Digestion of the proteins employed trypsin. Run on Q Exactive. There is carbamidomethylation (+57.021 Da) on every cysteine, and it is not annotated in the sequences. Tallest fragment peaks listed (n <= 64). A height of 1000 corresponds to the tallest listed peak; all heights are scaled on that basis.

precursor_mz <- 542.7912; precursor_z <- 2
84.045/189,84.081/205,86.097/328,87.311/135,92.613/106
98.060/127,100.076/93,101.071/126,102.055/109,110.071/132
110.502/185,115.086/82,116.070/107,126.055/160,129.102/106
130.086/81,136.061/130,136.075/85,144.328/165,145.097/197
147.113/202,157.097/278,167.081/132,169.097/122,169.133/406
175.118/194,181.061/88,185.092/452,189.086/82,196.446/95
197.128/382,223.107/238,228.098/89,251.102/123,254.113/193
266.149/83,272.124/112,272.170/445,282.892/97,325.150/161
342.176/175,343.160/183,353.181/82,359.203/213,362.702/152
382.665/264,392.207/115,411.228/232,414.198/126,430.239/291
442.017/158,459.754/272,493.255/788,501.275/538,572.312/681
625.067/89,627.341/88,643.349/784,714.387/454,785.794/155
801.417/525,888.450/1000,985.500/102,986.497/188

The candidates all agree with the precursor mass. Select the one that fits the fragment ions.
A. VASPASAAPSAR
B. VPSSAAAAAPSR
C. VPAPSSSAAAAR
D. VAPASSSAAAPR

Answer: B
Counting the matched b and y ions gives 6 for A, 12 for B, 5 for C and 5 for D.

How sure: very high
Peak assignments: 175.118 [y1+ +R], 359.203 [y3+ +PS], 430.239 [y4+ +A], 501.275 [y5+ +A], 572.312 [y6+ +A], 643.349 [y7+ +A], 714.387 [y8+ +A], 801.417 [y9+ +S], 888.450 [y10+ +S], 985.500 [y11+ +P], 493.255 [y11++], 197.128 [b2+ +VP], 342.176 [y3-NH3+], 392.207 [y9-H2O++], 266.149 [b3-H2O+], 353.181 [b4-H2O+], 169.133 [a2+], 157.097 [internal PS-CO], 167.081 [internal PS-H2O], 169.097 [internal AP], 185.092 [internal PS], 254.113 [internal PSS-H2O], 272.124 [internal PSS], 343.160 [internal PSSA], 414.198 [internal PSSAA]